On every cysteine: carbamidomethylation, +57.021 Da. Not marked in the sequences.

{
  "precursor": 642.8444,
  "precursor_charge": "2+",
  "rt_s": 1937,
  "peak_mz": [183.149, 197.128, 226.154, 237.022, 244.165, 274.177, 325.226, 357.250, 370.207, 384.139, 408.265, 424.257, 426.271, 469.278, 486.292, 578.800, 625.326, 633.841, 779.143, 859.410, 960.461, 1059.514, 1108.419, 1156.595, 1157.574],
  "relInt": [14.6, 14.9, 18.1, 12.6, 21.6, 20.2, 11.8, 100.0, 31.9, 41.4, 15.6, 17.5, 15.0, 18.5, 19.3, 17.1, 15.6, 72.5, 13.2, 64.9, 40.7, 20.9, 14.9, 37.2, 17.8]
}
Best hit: KPVTPSEEEIR
Probability: 0.99
Next best: -
Precursor error: +1.6 ppm
Intensity explained: 52%
Cleavages seen: 5 of 10
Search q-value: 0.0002
From protein: Ribosomal RNA small subunit methyltransferase H (rsmH, O67721)
Location: 268-278
Taxon: Aquifex aeolicus
Order taken from the database: P5-E7, E8-R11
Labelled peaks: 859.410 -> y7; 960.461 -> y8; 1059.514 -> y9; 1156.595 -> y10; 578.800 -> y10^2+; 226.154 -> b2; 325.226 -> b3; 426.271 -> b4; 370.207 -> b7^2+; 408.265 -> b4-18; 633.841 -> parent-18^2+; 197.128 -> int(PV)

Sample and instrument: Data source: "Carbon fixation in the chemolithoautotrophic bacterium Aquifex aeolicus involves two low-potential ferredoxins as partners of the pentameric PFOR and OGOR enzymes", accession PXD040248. Sample origin: Aquifex aeolicus. The sample: strain: VF5; material: cells; medium: SME mineral medium with thiosulfate under H2/CO2; time: late exponential phase; extract: total protein extract (5% SDS), S-Trap digestion. The peptides come from proteins digested with trypsin. Tandem mass spectra were obtained on Q Exactive by means of HCD fragmentation.